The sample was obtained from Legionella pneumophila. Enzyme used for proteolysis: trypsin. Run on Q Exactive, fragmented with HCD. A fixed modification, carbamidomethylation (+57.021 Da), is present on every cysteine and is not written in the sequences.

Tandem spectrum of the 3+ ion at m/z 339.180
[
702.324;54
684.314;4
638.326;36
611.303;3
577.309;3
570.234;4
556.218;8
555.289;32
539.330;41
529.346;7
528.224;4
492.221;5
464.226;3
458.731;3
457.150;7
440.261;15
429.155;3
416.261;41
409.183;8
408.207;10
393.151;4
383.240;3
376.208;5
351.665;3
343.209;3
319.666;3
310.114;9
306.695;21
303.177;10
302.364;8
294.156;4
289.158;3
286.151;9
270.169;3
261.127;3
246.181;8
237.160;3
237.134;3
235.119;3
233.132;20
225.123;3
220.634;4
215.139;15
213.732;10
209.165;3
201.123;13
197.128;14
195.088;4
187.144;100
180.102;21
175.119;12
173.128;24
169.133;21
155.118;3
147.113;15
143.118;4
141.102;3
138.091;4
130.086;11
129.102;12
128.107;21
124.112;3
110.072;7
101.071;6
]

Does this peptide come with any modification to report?
The answer is yes: oxidation on M4.

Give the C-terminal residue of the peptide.
It is lysine (K).

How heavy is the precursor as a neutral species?
By the relation M = (m/z − 1.00728) × 3, M is 1014.518 Da.

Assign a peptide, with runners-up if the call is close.
VTLM[Oxidation]DGHVK (99%)

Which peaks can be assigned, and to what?
702.324 → y6
638.326 → y6-CH4SO
555.289 → y5
173.128 → a2
440.261 → y4
147.113 → y1
201.123 → b2
129.102 → y1-H2O
130.086 → y1-NH3
408.207 → y7++
310.114 → int. DGH
246.181 → y2
409.183 → int. DGHV
457.150 → int. M[Oxidation]DGH
110.072 → imm H
376.208 → y7-CH4SO++
294.156 → int. GHV
684.314 → y6-H2O
220.634 → y4++
383.240 → y3
319.666 → y6-CH4SO++
351.665 → y6++
458.731 → y8++

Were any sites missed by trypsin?
No site was missed.

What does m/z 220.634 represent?
Identity of m/z 220.634: y4++ - the last 4 residues (GHVK), charge 2+.

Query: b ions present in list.
b2.